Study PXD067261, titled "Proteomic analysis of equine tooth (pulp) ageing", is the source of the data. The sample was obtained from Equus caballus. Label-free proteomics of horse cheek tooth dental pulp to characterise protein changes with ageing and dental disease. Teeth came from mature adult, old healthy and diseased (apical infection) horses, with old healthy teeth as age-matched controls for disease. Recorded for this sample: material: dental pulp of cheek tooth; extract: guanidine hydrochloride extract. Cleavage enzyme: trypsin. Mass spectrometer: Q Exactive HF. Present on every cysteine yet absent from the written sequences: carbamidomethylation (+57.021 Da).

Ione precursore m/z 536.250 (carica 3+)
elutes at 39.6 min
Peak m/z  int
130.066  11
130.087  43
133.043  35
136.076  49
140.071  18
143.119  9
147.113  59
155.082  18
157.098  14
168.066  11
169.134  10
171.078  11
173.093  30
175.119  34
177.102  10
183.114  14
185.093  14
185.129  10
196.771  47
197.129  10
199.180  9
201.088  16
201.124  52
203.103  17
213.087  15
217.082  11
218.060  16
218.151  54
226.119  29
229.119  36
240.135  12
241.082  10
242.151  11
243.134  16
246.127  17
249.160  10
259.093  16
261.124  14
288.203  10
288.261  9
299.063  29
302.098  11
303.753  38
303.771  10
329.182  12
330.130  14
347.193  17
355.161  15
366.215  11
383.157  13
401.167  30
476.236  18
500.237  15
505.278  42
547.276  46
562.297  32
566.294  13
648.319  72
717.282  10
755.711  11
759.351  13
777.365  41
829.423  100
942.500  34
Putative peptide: VEDGVGCLETAEEAK
Certainty: firm
Modifications: only the fixed ones; Molecular formula: C65H107N17O28S; Calculated monoisotopic mass: 1605.7192 Da; Matched intensity: 40%; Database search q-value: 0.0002; Source protein: Myosin-9 (MYH9, F6X485); Position in protein: 1394-1408; Neutral mass: 1605.728 Da
Fragment matches: [(648.319, "y6"), (147.113, "y1"), (218.151, "y2"), (201.124, "a2"), (547.276, "y5"), (130.087, "y1-NH3"), (777.365, "y7"), (229.119, "b2"), (133.043, "imm(C(cam))"), (401.167, "b4"), (476.236, "y4"), (347.193, "y3"), (500.237, "b5"), (330.130, "int AEE"), (759.351, "y7-H2O"), (383.157, "b4-H2O"), (329.182, "y3-H2O"), (302.098, "int EDG"), (717.282, "b7")]